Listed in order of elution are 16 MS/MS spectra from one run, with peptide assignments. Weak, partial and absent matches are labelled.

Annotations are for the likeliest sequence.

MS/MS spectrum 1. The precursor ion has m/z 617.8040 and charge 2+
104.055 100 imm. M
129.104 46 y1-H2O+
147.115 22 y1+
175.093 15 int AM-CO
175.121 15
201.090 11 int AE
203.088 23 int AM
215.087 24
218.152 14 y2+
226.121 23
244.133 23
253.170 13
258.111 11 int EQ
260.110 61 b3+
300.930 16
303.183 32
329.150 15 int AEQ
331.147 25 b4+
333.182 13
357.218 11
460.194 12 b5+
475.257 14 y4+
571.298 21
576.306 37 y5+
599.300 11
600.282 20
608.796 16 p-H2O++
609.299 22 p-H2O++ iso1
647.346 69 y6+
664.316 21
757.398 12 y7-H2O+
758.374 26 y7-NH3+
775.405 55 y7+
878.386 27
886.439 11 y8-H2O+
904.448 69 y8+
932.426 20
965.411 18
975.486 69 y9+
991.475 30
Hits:
- GAMAEQATEQAK - 90%
Cleavages seen: 8 of 11
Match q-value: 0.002

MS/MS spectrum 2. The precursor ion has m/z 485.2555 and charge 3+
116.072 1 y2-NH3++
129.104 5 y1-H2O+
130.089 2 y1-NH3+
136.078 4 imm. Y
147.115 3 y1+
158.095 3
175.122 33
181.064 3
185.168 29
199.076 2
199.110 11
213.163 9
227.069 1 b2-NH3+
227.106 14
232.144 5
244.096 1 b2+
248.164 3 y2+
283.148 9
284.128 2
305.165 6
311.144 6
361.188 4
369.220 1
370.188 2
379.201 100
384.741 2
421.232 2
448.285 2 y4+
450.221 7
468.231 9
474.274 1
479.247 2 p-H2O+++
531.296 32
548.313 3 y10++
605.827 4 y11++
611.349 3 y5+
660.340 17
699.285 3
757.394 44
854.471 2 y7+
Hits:
- QDN(+0.98)GALDKYSITK - 55%
- QDNGALDKYSITK via the M+1 peak - 35%
A deamidated peptide is hard to tell from a heavier isotope of the unmodified one.

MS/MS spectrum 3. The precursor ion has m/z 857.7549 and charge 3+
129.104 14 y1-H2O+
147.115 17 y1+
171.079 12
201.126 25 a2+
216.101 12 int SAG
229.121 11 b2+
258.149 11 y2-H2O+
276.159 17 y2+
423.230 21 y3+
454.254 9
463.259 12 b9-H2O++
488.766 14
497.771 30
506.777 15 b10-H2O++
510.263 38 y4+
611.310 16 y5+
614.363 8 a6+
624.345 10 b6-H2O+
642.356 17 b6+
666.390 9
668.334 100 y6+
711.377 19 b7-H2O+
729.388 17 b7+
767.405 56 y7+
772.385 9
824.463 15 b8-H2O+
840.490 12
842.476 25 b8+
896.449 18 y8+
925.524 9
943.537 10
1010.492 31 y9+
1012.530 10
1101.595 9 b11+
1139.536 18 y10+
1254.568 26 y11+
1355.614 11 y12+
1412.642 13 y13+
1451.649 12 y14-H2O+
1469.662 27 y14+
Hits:
- EVAKDVSITSAGGTDENEVGTSFEK via the M+1 peak - 99%
Cleavages seen: 18 of 24
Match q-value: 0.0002
Protein: phosphoenolpyruvate--glycerone phosphotransferase (dhaM, A0A2R8A4K7)

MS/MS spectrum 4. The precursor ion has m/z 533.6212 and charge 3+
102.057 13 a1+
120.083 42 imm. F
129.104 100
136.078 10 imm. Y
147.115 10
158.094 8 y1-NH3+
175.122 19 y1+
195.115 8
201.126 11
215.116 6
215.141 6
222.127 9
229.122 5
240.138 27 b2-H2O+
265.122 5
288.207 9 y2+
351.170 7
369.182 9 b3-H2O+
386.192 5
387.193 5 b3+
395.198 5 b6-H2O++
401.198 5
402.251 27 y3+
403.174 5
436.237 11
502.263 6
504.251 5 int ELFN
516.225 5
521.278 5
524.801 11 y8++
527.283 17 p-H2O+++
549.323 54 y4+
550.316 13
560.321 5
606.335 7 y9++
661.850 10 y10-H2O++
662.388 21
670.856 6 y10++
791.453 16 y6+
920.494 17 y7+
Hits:
- EKEYKEELFNLR via the M+1 peak - 99%
Cleavages seen: 9 of 11
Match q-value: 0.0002

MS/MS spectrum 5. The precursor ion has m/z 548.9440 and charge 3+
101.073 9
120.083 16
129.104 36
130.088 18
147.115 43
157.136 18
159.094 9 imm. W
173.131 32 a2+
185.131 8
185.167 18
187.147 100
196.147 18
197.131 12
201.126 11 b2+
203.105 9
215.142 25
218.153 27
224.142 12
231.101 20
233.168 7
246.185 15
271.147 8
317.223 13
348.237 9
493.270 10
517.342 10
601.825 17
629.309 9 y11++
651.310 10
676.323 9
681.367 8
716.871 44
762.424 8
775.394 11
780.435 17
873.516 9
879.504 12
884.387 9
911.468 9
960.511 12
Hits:
- SIWGPYHGDNQTLR via the M+1 peak - 30%

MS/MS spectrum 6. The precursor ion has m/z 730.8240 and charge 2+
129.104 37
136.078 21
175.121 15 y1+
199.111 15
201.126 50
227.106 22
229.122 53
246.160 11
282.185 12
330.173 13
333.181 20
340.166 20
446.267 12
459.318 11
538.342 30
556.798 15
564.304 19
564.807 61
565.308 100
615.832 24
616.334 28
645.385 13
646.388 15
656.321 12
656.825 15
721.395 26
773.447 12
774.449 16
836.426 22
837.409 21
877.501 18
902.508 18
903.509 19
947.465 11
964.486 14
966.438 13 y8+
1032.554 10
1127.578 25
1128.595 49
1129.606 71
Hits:
- MTNFETDESVMR via the M+1 peak - 30%

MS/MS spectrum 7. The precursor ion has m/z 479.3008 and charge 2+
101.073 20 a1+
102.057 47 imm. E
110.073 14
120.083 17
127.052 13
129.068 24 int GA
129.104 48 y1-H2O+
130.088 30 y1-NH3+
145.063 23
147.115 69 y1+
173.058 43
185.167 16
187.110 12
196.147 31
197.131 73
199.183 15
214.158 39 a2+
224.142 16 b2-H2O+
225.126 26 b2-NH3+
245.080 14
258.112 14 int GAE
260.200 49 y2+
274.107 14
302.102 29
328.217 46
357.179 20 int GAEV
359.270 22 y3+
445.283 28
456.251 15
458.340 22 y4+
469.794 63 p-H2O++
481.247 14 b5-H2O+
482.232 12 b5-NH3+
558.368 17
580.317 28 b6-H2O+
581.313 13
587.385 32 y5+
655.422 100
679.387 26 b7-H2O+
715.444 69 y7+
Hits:
- QLGAEVVLK via the M+1 peak - 99%
Cleavages seen: 6 of 8
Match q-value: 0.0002
Protein: ADP-dependent (S)-NAD(P)H-hydrate dehydratase (nnrD, A0AAW8RDM8)

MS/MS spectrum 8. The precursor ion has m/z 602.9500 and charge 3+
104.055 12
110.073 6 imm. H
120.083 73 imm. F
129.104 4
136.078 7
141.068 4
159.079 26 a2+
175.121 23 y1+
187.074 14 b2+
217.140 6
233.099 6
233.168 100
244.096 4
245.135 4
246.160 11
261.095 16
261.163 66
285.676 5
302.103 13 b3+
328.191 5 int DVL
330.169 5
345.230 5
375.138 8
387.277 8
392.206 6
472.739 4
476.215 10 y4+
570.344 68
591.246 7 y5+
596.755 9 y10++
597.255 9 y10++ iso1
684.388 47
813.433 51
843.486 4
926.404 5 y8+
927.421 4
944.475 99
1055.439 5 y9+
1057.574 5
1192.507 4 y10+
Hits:
- DADVLVHESTFDGEDR via the M+2 peak - 90%
Cleavages seen: 8 of 15
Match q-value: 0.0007
Protein: Ribonuclease Z (rnz, A0A2R8A0D5)

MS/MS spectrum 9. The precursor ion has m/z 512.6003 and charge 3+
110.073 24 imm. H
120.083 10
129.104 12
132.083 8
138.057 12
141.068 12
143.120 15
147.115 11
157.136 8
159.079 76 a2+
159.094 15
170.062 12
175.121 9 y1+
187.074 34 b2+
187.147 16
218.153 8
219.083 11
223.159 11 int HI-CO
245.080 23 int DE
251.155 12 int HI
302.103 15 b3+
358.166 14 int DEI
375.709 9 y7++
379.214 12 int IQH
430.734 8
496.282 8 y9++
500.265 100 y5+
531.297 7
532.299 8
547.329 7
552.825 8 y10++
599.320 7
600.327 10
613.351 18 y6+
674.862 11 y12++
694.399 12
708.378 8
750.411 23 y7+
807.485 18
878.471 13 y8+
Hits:
- DADEIIQHIPGNGR via the M+1 peak - 99%
Cleavages seen: 9 of 13
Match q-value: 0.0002

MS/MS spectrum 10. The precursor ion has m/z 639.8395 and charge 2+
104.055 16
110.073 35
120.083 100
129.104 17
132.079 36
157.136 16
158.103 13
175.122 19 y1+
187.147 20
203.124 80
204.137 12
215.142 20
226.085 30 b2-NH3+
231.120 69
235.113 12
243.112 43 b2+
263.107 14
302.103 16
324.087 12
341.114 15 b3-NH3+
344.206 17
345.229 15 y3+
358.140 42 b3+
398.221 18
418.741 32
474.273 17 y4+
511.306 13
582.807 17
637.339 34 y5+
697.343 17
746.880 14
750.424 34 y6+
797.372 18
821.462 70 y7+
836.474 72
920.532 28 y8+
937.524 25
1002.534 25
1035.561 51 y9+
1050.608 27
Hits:
- NQDVALYEIGR via the M+1 peak - 99%
Cleavages seen: 8 of 10
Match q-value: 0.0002
Protein: Phenylalanine--tRNA ligase beta subunit (pheT, A0AAW8RFV6)

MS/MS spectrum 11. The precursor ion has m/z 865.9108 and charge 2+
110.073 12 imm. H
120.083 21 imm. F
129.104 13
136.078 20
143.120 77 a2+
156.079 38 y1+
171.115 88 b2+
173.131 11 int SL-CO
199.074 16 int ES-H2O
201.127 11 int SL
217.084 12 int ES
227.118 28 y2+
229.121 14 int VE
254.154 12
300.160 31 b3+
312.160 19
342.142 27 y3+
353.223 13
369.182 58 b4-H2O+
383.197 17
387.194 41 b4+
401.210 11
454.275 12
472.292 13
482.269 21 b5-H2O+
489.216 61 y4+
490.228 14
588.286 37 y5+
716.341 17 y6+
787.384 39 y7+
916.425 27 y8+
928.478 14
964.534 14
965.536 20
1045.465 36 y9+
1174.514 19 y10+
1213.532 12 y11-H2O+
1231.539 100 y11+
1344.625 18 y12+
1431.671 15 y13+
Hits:
- AVESLGEEEAQVFDAH - 99%
Cleavages seen: 14 of 15
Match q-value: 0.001
Protein: Phosphoenolpyruvate-protein phosphotransferase (ptsP, A0A5F0N0H4)

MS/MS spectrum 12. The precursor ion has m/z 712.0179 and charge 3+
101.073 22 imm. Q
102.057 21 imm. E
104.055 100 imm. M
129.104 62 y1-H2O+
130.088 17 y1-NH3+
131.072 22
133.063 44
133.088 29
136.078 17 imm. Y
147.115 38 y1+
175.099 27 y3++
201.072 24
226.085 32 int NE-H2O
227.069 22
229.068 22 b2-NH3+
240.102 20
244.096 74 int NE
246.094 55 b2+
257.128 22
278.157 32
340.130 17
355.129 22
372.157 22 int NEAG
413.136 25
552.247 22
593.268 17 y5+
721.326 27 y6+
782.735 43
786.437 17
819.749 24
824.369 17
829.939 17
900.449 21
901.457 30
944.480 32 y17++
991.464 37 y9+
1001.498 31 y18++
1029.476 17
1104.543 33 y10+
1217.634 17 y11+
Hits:
- MNEAGYHLILGNVQEDMAK via the M+1 peak - 98%
Cleavages seen: 9 of 18
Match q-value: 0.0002

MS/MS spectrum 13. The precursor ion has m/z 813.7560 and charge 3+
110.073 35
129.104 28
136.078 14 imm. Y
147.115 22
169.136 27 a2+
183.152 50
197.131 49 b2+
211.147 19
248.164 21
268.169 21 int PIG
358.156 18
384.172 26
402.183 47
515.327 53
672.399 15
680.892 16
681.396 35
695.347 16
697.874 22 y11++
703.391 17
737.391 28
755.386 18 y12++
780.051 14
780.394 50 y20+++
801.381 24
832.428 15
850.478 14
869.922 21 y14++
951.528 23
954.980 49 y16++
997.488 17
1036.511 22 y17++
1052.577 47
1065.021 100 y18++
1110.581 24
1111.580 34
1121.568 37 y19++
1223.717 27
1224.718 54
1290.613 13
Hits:
- VPIGYGINDDSYLVFENNRPR via the M+1 peak - 90%
Cleavages seen: 8 of 20
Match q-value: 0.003

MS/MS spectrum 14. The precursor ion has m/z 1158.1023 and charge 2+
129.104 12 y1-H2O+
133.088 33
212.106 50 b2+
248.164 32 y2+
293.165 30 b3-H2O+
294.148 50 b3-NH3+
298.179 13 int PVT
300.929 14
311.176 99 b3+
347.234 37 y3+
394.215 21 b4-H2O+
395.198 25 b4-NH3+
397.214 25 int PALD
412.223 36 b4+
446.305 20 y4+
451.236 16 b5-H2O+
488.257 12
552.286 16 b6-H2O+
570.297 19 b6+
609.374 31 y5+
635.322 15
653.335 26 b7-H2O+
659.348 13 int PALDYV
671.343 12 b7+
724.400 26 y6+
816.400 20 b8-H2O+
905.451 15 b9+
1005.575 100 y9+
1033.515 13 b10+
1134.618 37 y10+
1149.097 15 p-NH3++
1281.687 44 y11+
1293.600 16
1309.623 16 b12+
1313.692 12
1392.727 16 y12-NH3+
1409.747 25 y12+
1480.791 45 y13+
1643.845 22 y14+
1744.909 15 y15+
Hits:
- NPVTGTTYAQFEPALDYVVTK via the M+1 peak - 99%
Cleavages seen: 15 of 20
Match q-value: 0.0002
Protein: Carbamoyl phosphate synthase large chain (carB, A0A7Z8G4P0)

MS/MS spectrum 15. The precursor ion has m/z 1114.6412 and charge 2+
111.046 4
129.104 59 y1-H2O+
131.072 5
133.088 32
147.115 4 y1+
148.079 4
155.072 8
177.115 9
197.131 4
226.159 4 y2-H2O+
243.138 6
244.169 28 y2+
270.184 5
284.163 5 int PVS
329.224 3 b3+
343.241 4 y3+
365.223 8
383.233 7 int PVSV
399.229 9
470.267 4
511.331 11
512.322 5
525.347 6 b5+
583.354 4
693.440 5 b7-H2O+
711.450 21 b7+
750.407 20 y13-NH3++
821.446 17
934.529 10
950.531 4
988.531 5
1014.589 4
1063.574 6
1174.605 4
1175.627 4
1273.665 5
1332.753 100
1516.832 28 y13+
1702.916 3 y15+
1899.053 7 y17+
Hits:
- SLKPVSVPMLIEANELYVPK via the M+1 peak - 90%
Cleavages seen: 6 of 19
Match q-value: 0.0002

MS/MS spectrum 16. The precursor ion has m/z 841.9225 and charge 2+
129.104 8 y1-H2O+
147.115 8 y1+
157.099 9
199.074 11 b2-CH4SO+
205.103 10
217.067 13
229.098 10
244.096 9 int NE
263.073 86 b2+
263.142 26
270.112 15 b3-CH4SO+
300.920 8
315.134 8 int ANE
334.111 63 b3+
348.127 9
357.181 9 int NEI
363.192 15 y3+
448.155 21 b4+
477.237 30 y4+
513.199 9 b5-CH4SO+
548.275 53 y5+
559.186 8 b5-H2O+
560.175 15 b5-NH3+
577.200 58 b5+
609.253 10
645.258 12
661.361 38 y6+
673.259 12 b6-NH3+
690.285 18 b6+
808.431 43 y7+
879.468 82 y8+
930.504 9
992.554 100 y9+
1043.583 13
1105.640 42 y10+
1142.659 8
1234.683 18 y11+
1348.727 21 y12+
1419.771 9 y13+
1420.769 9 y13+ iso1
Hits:
- M(+15.99)DANEIIAFIANSEK via the M+1 peak - 99%
Cleavages seen: 12 of 14
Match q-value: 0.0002
Protein: 2,3,4,5-tetrahydropyridine-2,6-dicarboxylate N-acetyltransferase (dapD, A0A2R8A1P9)

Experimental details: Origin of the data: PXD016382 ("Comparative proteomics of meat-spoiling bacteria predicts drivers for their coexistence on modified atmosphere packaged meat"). Sample conditions: material: bacterial cells; medium: meat simulation medium; time: exponential growth phase. The protein sample was treated with trypsin for digestion. The fragmentation method was HCD, and the measurements were made on Q Exactive HF-X.